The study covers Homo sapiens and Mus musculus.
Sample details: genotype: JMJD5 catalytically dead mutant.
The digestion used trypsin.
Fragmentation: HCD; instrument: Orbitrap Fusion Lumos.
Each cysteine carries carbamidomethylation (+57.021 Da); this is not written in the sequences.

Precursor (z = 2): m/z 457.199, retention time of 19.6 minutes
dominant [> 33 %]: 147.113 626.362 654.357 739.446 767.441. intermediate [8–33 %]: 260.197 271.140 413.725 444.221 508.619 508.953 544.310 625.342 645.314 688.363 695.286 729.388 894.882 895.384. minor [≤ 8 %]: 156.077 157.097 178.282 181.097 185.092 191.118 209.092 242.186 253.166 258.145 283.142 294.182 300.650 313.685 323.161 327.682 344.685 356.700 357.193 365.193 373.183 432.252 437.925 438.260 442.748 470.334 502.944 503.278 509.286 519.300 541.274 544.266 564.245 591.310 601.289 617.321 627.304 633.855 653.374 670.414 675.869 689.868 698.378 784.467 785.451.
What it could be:
  AFMECQK, probability 0.90
Modified residues: only the fixed ones; Monoisotopic mass: 912.3834 Da; Matched intensity: 9%; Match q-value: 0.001; Neutral mass: 912.383 Da; Residues whose order the peaks leave open: A1-F2, E4-Q6
Fragment matches:
147.11 y1
191.12 a2
258.15 y2-NH3
564.25 y4
695.29 y5
Looks chimeric with: SREAPILK [z=2] - y2 260.20, b3 373.18, b4 444.22, y4 470.33, b5 541.27, b6 654.36, y6 670.41, b7 767.44